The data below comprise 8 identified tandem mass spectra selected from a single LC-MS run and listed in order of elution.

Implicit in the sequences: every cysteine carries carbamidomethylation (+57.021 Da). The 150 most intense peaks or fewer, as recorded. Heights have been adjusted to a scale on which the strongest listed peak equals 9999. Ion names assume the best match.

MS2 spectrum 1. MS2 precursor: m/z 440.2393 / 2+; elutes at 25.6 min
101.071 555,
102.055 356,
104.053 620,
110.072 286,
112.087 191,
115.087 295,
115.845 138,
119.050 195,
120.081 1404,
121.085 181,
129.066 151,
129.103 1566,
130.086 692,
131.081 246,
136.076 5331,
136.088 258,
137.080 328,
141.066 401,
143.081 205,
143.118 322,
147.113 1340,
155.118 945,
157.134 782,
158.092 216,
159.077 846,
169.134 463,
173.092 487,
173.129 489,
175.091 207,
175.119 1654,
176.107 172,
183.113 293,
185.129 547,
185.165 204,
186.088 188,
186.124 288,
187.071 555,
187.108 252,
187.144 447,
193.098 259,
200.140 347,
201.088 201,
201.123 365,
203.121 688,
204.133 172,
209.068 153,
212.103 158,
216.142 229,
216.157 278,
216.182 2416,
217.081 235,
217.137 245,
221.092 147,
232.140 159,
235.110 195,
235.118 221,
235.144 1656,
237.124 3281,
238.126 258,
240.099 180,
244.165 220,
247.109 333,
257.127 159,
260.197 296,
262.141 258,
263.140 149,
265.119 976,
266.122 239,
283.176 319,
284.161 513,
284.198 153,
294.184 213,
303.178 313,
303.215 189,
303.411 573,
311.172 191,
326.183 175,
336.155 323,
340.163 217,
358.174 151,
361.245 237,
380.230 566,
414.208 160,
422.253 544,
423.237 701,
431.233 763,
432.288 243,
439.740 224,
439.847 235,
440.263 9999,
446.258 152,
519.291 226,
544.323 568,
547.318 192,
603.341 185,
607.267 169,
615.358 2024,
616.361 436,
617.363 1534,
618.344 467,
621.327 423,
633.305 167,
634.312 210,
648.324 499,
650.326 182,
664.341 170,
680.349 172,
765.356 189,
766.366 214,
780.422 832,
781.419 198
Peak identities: y1 +R 175.12, y2 +G 232.14, y3 +A 303.18, y4 +Q 431.23, y5 +I 544.32, y6 +A 615.36, b2 +TY 265.12, b3 +A 336.16, y1-NH3 158.09, y4-NH3 414.21, b2-H2O 247.11, a2 237.12, internal QAG 257.13, imm(Q) 101.07, imm(R-NH3) 112.09, imm(Y) 136.08, imm(Y) isotope 137.08, a2 isotope 238.13, b2 isotope 266.12, y6 isotope 616.36
Top candidate: TYAIQAGR
Match probability: 0.99

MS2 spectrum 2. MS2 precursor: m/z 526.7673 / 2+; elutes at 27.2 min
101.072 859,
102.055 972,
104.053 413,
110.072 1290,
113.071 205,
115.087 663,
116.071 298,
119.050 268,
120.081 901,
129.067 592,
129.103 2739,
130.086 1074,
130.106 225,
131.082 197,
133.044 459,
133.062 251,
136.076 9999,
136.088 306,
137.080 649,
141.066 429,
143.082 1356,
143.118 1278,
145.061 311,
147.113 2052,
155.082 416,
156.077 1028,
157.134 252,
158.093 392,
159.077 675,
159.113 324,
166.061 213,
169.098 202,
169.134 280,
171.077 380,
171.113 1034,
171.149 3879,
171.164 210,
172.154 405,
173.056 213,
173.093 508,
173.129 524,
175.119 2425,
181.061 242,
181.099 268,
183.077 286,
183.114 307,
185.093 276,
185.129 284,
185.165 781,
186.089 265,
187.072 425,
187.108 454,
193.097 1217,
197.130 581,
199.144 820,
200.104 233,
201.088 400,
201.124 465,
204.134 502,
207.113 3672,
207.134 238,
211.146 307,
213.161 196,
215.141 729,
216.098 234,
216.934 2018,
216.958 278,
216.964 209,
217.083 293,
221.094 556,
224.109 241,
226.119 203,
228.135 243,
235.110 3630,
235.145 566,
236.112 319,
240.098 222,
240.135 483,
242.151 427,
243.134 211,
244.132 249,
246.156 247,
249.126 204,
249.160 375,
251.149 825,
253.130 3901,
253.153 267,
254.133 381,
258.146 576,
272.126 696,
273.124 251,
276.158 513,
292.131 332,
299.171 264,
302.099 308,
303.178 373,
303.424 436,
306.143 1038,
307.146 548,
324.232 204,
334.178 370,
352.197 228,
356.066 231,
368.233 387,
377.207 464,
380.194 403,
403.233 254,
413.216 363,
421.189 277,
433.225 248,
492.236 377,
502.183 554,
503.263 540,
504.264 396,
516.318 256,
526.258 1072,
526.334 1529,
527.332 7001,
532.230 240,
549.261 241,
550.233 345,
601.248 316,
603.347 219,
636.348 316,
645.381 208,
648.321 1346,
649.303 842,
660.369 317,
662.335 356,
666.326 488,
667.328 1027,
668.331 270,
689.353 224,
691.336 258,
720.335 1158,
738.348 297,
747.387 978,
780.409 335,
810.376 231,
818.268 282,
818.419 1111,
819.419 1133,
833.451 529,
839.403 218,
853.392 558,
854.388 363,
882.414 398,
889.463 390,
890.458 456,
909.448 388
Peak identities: y1 +K 147.11, y2 +E 276.16, y3 +T 377.21, y4 +D 492.24, y6 +GV 648.32, y7 +V 747.39, y8 +A 818.42, y9 +A 889.46, b2 +YA 235.11, b3 +A 306.14, y1-H2O 129.10, y1-NH3 130.09, y2-H2O 258.15, a2 207.11, internal AVG 228.14, internal AAV 242.15, internal GVD 272.13, internal AAVG 299.17, imm(E) 102.06, imm(Y) 136.08, y1-H2O isotope 130.11, imm(Y) isotope 137.08, b2 isotope 236.11, y8 isotope 819.42
Top candidate: YAAVGVDTEK
Match probability: 0.99

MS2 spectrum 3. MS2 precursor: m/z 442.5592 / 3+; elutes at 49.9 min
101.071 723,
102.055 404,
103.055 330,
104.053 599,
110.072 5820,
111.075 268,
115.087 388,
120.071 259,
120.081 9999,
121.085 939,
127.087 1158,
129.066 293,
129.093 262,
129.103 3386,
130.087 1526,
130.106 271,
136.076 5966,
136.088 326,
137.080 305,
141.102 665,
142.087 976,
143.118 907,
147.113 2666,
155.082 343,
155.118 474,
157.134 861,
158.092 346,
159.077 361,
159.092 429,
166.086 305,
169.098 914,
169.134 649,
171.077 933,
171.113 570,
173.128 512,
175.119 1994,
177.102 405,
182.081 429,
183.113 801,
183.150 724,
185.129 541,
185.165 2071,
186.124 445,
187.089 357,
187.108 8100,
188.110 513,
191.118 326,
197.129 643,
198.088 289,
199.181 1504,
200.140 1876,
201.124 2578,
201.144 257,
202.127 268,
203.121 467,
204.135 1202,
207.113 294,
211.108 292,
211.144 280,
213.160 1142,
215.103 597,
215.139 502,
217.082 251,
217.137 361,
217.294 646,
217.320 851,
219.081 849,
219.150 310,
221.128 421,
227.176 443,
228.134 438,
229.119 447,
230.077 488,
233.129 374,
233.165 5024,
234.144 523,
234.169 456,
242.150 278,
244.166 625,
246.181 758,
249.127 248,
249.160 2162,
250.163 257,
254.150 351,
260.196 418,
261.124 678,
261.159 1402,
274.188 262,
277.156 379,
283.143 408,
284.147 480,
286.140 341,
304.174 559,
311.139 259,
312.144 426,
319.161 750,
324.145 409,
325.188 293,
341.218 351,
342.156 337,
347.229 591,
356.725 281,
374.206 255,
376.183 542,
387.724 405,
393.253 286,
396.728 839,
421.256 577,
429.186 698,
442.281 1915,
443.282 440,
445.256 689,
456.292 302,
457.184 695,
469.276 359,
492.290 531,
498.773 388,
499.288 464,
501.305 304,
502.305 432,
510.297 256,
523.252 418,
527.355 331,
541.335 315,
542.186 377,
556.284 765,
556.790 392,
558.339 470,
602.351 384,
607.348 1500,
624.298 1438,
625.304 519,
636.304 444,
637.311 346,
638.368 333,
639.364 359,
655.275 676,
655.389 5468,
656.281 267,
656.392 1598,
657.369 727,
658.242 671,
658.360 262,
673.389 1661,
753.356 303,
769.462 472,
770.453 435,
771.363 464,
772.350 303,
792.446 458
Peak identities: y1 +R 175.12, y4 +NVG 445.26, y5 +I 558.34, y6 +P 655.39, y7 +H 792.45, y7^2 396.73, y9^2 +GF 498.77, y10^2 +D 556.28, b2 +DV 215.10, y1-NH3 158.09, y6-NH3 638.37, a2 187.11, internal PIN 325.19, internal GFH 342.16, internal DGFH 457.18, imm(H) 110.07, imm(F) 120.08, imm(H) isotope 111.08, imm(F) isotope 121.09, a2 isotope 188.11, y10^2 isotope 556.79, y6 isotope 656.39
Top candidate: DVDGFHPINVGR
Match probability: 0.99

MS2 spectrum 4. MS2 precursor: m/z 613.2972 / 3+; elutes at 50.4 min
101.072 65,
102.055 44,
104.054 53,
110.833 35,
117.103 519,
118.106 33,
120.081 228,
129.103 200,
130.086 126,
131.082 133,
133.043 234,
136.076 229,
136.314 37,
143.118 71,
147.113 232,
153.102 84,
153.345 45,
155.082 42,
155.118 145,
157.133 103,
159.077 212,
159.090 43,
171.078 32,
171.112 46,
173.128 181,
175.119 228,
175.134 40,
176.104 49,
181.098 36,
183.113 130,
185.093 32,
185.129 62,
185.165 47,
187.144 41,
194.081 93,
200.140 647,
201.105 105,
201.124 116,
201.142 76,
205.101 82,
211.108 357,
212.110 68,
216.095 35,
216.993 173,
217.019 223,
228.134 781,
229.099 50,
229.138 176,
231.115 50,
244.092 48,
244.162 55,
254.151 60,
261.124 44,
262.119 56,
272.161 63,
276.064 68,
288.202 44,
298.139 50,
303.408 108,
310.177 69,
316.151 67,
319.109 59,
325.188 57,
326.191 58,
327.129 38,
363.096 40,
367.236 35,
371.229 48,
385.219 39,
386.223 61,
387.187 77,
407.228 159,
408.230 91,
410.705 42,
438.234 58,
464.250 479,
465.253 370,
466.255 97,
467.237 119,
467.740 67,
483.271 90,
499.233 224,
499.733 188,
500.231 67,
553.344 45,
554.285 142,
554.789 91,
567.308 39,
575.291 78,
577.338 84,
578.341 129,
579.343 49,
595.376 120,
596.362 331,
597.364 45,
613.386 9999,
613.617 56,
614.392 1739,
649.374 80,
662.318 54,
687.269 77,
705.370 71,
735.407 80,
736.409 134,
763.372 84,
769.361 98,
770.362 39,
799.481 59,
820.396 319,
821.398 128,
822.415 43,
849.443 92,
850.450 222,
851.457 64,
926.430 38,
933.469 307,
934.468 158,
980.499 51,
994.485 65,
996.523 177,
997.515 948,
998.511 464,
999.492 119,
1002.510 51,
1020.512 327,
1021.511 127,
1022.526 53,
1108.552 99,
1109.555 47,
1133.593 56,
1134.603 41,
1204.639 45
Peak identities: y1 +K 147.11, y2 +Y 310.18, y4 +GA 438.23, y5 +H 575.29, y6 +S 662.32, y7 +T 763.37, y8 +G 820.40, y8^2 410.71, y9 +I 933.47, y9^2 467.24, y10 +S 1020.51, y11 +I 1133.59, y11^2 567.31, y12 +A 1204.64, b2 +TG 159.08, b3 +C 319.11, y1-H2O 129.10, y1-NH3 130.09, y4-NH3^2 211.11, y10-H2O 1002.51, b7-H2O 687.27, a2 131.08, internal SLA-H2O 254.15, internal SLA 272.16, internal DSL-H2O 298.14, internal DSL 316.15, internal CDS 363.10, internal ISIG 371.23, internal DSLA 387.19, imm(C(cam)) 133.04, imm(Y) 136.08, y9^2 isotope 467.74, y8 isotope 821.40, y9 isotope 934.47, y10 isotope 1021.51, y11 isotope 1134.60
Top candidate: TGCDSLAISIGTSHGAYK
Match probability: 0.99

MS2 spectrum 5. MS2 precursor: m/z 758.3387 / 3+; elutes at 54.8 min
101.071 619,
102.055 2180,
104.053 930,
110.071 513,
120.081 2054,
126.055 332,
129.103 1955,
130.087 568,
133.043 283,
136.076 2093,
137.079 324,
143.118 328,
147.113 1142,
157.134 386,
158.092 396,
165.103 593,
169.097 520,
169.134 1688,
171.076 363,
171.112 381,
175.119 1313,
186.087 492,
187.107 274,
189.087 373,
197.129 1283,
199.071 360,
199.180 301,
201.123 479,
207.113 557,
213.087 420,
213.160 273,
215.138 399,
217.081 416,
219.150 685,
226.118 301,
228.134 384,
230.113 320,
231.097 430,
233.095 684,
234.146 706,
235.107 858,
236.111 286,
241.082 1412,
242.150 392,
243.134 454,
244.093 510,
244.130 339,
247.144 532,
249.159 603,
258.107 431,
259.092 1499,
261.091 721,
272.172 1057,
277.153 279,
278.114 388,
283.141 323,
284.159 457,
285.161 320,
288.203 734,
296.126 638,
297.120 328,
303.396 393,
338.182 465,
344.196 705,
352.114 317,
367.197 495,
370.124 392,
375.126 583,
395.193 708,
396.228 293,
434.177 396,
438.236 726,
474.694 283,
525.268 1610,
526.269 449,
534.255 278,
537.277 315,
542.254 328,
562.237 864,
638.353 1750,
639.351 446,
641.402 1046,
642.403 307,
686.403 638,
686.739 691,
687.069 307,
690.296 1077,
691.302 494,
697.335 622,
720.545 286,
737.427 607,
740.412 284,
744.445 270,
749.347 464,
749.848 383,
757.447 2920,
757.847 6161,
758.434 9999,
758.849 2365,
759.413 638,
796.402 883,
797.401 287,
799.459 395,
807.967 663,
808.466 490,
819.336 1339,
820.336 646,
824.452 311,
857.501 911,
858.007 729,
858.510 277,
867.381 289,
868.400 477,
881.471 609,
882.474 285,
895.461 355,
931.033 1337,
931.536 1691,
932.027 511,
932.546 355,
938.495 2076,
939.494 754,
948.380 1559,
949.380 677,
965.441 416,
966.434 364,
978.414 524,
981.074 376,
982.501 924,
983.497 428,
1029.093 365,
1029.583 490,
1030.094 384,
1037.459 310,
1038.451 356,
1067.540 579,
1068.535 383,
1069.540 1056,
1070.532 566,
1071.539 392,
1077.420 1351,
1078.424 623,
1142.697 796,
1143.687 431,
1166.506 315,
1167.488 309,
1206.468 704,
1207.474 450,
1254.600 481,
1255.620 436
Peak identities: y1 +K 147.11, y2 +S 234.15, y4 +GF 438.24, y5 +S 525.27, y6 +L 638.35, y7 +V 737.43, y8 +S 824.45, y9 +G 881.47, y10 +G 938.50, y11 +E 1067.54, b3 +[-17.0265]-QGQ 297.12, b4 +H 434.18, b5 +Q 562.24, b6 +Q 690.30, b7 +E 819.34, b8 +E 948.38, b8^2 474.69, b9 +E 1077.42, b10 +E 1206.47, y1-H2O 129.10, y1-NH3 130.09, internal GSV-H2O 226.12, internal EGG 244.09, internal GSV 244.13, imm(Q) 101.07, imm(E) 102.06, imm(H) 110.07, imm(F) 120.08, y5 isotope 526.27, y6 isotope 639.35, b6 isotope 691.30, b7 isotope 820.34, y9 isotope 882.47, y10 isotope 939.49, b8 isotope 949.38, y11 isotope 1068.54, b9 isotope 1078.42, b10 isotope 1207.47
Top candidate: [-17.0265]-QGQHQQEEEEEGGSVLSGFSK
Match probability: 0.99

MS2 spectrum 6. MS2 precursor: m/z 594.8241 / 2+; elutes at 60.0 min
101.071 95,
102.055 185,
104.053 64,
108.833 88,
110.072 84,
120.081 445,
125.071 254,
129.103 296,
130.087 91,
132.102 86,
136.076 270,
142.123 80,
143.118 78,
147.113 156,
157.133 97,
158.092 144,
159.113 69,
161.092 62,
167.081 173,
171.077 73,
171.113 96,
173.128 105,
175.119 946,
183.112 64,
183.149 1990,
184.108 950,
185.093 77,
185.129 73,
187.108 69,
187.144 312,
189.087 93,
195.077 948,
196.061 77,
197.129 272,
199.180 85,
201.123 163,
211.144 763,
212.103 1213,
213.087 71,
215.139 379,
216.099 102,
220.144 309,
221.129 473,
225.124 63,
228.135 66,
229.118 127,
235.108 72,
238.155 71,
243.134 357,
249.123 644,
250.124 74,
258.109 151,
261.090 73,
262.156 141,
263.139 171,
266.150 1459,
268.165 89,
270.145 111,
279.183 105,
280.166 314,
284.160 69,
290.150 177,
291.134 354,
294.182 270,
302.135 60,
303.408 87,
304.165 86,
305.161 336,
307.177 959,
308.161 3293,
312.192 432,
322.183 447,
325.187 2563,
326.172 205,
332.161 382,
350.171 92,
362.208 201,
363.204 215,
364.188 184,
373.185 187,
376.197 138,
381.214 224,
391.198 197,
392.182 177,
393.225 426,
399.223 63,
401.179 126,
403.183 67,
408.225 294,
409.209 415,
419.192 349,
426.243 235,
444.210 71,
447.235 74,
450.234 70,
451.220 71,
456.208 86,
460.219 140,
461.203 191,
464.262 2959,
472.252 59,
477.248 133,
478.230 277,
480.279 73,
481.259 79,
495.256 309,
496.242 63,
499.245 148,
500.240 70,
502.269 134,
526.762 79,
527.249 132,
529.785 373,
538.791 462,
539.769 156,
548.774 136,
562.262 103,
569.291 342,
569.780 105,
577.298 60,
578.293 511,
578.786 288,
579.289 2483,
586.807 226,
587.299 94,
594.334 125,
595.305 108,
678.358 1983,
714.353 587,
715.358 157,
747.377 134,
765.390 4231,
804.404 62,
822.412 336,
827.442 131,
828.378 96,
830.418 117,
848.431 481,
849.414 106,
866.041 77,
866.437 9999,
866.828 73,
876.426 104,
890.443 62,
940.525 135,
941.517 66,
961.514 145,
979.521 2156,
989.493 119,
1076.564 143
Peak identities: y1 +R 175.12, y5 502.27, y7 +PD 714.35, y8 +I 827.44, y9 +I 940.53, b2 +TF 249.12, b3 +I 362.21, y1-NH3 158.09, a2 221.13, imm(F) 120.08, b2 isotope 250.12, y7 isotope 715.36
Top candidate: TFIIPDNVGGR
Match probability: 0.90

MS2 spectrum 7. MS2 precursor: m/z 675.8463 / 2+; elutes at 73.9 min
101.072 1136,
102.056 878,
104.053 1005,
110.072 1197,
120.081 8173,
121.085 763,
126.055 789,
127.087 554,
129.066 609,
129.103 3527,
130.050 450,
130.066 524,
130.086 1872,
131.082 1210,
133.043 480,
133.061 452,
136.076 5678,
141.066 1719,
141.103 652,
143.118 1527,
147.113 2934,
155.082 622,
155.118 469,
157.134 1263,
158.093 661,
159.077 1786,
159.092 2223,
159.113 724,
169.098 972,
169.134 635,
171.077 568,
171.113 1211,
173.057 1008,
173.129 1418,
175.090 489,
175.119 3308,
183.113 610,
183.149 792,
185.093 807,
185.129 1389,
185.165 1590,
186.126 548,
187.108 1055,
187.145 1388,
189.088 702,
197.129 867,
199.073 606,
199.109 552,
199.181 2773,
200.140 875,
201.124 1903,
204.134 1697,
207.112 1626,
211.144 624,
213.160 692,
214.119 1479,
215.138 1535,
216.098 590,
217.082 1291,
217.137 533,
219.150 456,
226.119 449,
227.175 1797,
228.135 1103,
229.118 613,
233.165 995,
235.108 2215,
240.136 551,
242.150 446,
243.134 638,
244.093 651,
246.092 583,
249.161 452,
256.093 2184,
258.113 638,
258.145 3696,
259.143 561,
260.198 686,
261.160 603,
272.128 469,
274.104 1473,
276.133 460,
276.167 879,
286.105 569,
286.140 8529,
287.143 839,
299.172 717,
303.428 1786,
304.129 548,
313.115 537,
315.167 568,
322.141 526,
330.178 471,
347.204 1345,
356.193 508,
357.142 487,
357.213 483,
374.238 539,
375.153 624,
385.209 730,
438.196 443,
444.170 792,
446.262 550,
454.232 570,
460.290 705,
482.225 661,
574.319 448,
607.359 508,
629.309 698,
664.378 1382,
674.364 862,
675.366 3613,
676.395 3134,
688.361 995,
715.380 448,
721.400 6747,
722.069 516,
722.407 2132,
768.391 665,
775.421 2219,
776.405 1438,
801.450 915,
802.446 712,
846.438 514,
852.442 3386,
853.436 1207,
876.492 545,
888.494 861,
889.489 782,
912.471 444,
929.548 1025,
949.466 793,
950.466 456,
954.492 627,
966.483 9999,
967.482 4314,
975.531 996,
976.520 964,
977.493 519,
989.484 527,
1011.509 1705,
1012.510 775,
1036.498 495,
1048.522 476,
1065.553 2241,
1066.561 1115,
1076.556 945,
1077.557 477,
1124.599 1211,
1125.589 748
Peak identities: y1 +R 175.12, y2 +T 276.17, y3 +A 347.20, y4 +I 460.29, y5 +F 607.36, y6 +G 664.38, y7 +G 721.40, y8 +M 852.44, y9 +N 966.48, y10 +V 1065.55, b2 +DG 173.06, b3 +I 286.14, b4 +V 385.21, y1-NH3 158.09, y2-NH3 259.14, y3-NH3 330.18, y9-NH3 949.47, y10-NH3 1048.52, b5-NH3 482.23, a3 258.15, a4 357.21, internal MGG 246.09, imm(M) 104.05, imm(F) 120.08, imm(F) isotope 121.09, b3 isotope 287.14, y7 isotope 722.41, y9-NH3 isotope 950.47, y9 isotope 967.48, y10 isotope 1066.56
Top candidate: DGIVNMGGFIATR
Match probability: 0.99

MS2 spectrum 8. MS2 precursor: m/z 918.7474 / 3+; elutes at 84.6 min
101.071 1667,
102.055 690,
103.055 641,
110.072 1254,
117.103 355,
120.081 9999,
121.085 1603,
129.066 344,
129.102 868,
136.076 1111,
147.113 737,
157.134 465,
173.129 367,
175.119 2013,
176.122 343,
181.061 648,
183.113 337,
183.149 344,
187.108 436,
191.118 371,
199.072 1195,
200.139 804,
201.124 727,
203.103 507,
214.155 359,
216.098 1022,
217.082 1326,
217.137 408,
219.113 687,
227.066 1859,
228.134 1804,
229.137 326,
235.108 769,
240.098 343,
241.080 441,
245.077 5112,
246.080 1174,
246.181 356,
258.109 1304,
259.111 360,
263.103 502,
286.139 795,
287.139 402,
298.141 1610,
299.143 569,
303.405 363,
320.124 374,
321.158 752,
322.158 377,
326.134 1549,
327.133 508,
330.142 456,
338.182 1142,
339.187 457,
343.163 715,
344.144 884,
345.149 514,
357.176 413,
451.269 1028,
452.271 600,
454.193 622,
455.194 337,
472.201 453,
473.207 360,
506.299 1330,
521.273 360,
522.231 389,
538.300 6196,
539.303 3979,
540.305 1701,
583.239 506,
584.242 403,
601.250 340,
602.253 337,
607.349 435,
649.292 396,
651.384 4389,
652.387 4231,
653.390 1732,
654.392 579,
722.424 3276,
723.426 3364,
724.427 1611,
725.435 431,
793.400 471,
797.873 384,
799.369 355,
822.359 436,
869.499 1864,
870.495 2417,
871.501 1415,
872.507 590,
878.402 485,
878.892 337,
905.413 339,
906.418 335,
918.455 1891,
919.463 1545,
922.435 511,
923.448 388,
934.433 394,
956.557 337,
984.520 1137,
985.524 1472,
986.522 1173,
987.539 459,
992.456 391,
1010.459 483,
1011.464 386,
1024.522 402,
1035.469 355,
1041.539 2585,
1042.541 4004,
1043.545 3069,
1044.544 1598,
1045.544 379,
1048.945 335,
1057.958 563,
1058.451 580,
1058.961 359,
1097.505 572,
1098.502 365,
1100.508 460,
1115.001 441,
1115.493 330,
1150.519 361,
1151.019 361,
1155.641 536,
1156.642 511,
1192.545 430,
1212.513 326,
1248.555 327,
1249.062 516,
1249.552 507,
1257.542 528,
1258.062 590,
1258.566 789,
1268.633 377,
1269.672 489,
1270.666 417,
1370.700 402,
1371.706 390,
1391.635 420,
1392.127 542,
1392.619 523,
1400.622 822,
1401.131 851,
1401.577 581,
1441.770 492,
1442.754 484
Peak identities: y1 +K 147.11, y2 +V 246.18, y4 +PY 506.30, y5 +T 607.35, y7 +GE 793.40, y9 +GC 1010.46, y10 +S 1097.51, y11 +C 1257.54, b3 +NSQ 330.14, b6 +FAT 649.29, y1-H2O 129.10, y9-H2O 992.46, imm(Q) 101.07, imm(E) 102.06, imm(F) 120.08, imm(Y) 136.08, imm(F) isotope 121.09, y9 isotope 1011.46, y10 isotope 1098.50
Top candidate: NSQFATPLFEFSGACSGCGETPYVK
Match probability: 0.90

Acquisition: The protein sample was treated with trypsin for digestion. Tandem mass spectra were obtained by HCD.